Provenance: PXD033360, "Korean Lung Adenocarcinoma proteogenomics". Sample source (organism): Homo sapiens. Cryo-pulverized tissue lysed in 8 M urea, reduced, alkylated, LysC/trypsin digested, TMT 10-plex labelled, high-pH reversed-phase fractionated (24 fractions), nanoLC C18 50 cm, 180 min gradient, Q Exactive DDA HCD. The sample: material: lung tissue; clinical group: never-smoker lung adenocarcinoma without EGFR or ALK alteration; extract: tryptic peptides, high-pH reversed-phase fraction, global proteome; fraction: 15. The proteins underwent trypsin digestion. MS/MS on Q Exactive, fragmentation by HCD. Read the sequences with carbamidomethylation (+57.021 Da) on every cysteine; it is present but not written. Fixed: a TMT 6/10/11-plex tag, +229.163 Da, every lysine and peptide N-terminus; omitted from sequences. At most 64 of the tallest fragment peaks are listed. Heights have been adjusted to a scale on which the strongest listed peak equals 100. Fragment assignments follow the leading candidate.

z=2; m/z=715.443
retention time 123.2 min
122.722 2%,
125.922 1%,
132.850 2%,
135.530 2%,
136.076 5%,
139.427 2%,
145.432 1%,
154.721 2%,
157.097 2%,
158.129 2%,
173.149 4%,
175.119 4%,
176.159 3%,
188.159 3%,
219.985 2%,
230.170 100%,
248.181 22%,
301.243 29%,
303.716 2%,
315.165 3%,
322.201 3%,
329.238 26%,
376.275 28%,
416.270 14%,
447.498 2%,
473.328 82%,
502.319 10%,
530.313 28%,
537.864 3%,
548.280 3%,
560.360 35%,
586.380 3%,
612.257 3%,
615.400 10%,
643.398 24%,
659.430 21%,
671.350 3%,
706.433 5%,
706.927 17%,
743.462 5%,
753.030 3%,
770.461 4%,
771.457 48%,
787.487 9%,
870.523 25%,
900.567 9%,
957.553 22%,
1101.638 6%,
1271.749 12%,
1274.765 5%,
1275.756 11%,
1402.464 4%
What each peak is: 230.170 -> cleaved tag, 301.243 -> a1, 315.165 -> internal-SNL, 329.238 -> b1, 376.275 -> y1, 416.270 -> b2, 473.328 -> y2, 502.319 -> a3, 530.313 -> b3, 560.360 -> y3, 615.400 -> a4, 643.398 -> b4, 659.430 -> y4, 706.433 -> p-H2O²⁺, 706.927 -> p-NH3²⁺, 743.462 -> a5, 770.461 -> y5-NH3, 771.457 -> b5, 787.487 -> y5, 870.523 -> b6, 900.567 -> y6, 957.553 -> b7, 1101.638 -> y8
Proposed peptide: VSNLQVSPK
Est. probability: 99%
Other contenders: nothing close
Modifications: only the fixed ones | Monoisotopic mass: 1428.8706 Da | Source protein: Phosphatidylinositol 4-phosphate 3-kinase C2 domain-containing subunit alpha (PIK3C2A, O00443) | Protein positions: 253-261 | Organism: Homo sapiens | Order not fixed by the main ion series: none